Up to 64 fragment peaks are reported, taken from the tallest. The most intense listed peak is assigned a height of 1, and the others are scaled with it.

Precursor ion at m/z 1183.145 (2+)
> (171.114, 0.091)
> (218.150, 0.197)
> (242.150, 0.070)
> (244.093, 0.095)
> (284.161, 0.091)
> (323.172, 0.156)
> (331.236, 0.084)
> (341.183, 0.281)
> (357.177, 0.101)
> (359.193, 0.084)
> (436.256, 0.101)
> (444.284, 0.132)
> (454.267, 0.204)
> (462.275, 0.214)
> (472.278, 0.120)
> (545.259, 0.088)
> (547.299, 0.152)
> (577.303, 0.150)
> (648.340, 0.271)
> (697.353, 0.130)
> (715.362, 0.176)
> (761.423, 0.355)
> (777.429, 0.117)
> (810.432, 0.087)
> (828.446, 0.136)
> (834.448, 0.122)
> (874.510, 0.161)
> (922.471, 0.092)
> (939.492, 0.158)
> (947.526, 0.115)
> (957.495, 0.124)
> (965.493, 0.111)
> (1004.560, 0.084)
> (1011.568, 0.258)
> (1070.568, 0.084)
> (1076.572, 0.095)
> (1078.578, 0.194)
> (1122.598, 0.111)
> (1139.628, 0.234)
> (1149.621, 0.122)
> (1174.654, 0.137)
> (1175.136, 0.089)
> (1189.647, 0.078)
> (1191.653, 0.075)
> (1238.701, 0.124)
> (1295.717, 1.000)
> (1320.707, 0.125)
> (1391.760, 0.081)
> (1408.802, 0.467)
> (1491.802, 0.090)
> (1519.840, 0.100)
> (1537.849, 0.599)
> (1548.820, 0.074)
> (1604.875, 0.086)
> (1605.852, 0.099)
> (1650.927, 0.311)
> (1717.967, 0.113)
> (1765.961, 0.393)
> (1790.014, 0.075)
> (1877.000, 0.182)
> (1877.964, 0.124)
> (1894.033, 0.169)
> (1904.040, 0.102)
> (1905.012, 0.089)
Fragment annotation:
218.150: y(2)
331.236: y(3)
462.275: y(4)
577.303: y(5)
648.340: y(6)
761.423: y(7)
874.510: y(8)
1011.568: y(9)
1139.628: y(10)
1238.701: y(11)
1295.717: y(12)
1408.802: y(13)
1537.849: y(14)
1650.927: y(15)
1765.961: y(16)
1894.033: y(17)
171.114: b(2)
359.193: b(4)
472.278: b(5)
715.362: b(7)
828.446: b(8)
957.495: b(9)
1070.568: b(10)
1491.802: b(14)
1604.875: b(15)
1717.967: b(16)
1904.040: b(18)
1122.598: y(10)-NH3
1391.760: y(13)-NH3
1519.840: y(14)-H2O
1877.000: y(17)-NH3
341.183: b(4)-H2O
454.267: b(5)-H2O
697.353: b(7)-H2O
810.432: b(8)-H2O
939.492: b(9)-H2O
444.284: a(5)
242.150: int LQ
244.093: int QD
357.177: int LQD
Sequence: GLSTLQDIEIGVQHILADMIAK
How sure: near certain
PTMs: none; Matched intensity: 75%; Bonds covered: 18 of 21; Precursor neutral mass: 2364.275 Da; Residues whose order the peaks leave open: G1-L2, S3-T4, A21-K22

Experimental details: Sample from Homo sapiens. Sample conditions: material: cells; extract: anti-Flag immunoprecipitation. For digestion, trypsin was used. MS instrument: Q Exactive HF | fragmentation: HCD.